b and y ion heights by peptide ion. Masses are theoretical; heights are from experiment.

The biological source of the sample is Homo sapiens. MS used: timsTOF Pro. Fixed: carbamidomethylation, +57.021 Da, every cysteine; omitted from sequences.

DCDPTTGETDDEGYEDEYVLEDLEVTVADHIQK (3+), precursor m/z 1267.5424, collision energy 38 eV
626.848 / 709 y11++
640.341 / 362 y5
690.240 / 615 b6
711.378 / 688 y6
747.261 / 724 b7
876.304 / 326 b8
1123.047 / 999 y19++
1393.470 / 203 b13

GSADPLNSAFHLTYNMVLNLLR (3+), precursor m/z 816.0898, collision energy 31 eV
331.125 / 843 b4
428.178 / 402 b5
515.330 / 266 y4
628.414 / 506 y5
655.305 / 597 b7
727.482 / 694 y6
737.852 / 584 b14++
742.337 / 558 b8
852.966 / 337 y14++
860.393 / 402 b16++
896.482 / 668 y15++
953.504 / 629 y16++
960.442 / 175 b10
972.566 / 383 y8
1010.046 / 324 y17++
1058.572 / 999 y18++
1116.086 / 305 y19++
1135.629 / 435 y9
1136.575 / 610 b21++

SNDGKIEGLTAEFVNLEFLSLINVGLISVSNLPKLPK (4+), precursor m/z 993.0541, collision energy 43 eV
485.345 / 202 y4
502.226 / 964 b5
582.397 / 675 y5
608.296 / 999 b12++
681.830 / 710 b13++
731.365 / 491 b14++
744.352 / 456 b7
788.386 / 824 b15++
846.525 / 605 y16++
896.556 / 79 y8
909.449 / 894 b17++
914.458 / 666 b9
946.583 / 447 y18++
1076.659 / 727 y20++
1086.543 / 587 b11
1141.180 / 798 y21++
1215.585 / 403 b12
1575.765 / 596 b15

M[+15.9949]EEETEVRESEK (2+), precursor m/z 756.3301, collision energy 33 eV
363.187 / 999 y3
535.170 / 888 b4
747.400 / 601 y6
765.261 / 740 b6
876.442 / 897 y7
977.490 / 888 y8
1106.532 / 453 y9
1235.575 / 407 y10
1365.547 / 185 b11

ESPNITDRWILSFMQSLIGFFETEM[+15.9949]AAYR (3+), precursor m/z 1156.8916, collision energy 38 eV
338.182 / 465 y2
409.219 / 895 y3
480.257 / 603 y4
627.292 / 389 y5
640.784 / 583 y10++
669.295 / 264 y11++
725.837 / 694 y12++
756.334 / 881 y6
757.336 / 166 b7
825.895 / 562 y14++
857.382 / 999 y7
909.946 / 437 b15++
953.462 / 687 b16++
986.425 / 541 y8
1010.004 / 444 b17++
1066.546 / 465 b18++
1072.495 / 770 y18++
1095.057 / 583 b19++
1133.493 / 472 y9
1242.125 / 326 b21++
1280.562 / 381 y10
1306.646 / 562 b22++
1337.583 / 472 y11
1421.691 / 541 b24++
1450.667 / 576 y12

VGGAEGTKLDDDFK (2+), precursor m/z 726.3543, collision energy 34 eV
214.119 / 999 b3
285.156 / 379 b4
294.181 / 797 y2
409.208 / 506 y3
414.198 / 525 b5
524.235 / 639 y4
572.267 / 600 b7
700.362 / 493 b8
752.346 / 519 y6
813.446 / 506 b9
880.441 / 367 y7
928.473 / 436 b10
1038.510 / 468 y9
1043.500 / 310 b11
1158.527 / 436 b12
1167.553 / 335 y10

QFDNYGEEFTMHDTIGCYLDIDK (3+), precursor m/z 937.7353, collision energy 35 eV
276.134 / 484 b2
375.224 / 599 y3
383.703 / 375 y6++
391.161 / 557 b3
490.251 / 490 y4
505.204 / 660 b4
603.335 / 678 y5
668.267 / 442 b5
725.289 / 145 b6
725.338 / 254 y12++
766.398 / 285 y6
790.858 / 164 y13++
807.812 / 497 b13++
841.382 / 520 y14++
914.878 / 963 b15++
914.916 / 944 y15++
926.429 / 333 y7
979.437 / 690 y16++
983.450 / 745 y8
1043.958 / 218 y17++
1072.469 / 715 y18++
1096.534 / 188 y9
1154.001 / 297 y19++
1197.582 / 497 y10
1211.022 / 454 y20++
1268.536 / 484 y21++
1312.609 / 999 y11

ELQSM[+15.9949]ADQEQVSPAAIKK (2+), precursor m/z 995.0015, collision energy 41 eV
275.208 / 999 y2
627.419 / 377 y6
714.451 / 443 y7
919.383 / 271 b8
941.578 / 384 y9
1275.552 / 390 b11

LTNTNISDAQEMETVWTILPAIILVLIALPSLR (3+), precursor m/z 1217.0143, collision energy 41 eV
375.235 / 433 y3
472.288 / 692 y4
544.273 / 433 b5
585.372 / 776 y5
656.409 / 503 y6
657.357 / 880 b6
744.997 / 594 y14++
769.493 / 782 y7
801.539 / 999 y15++
882.577 / 182 y8
981.646 / 168 y9
1058.511 / 440 b10
1094.730 / 831 y10
1207.814 / 203 y11
1320.898 / 426 y12

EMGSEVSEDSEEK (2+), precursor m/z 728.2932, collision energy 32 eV
318.112 / 999 b3
823.332 / 415 y7
922.400 / 876 y8
1138.475 / 348 y10
1195.496 / 404 y11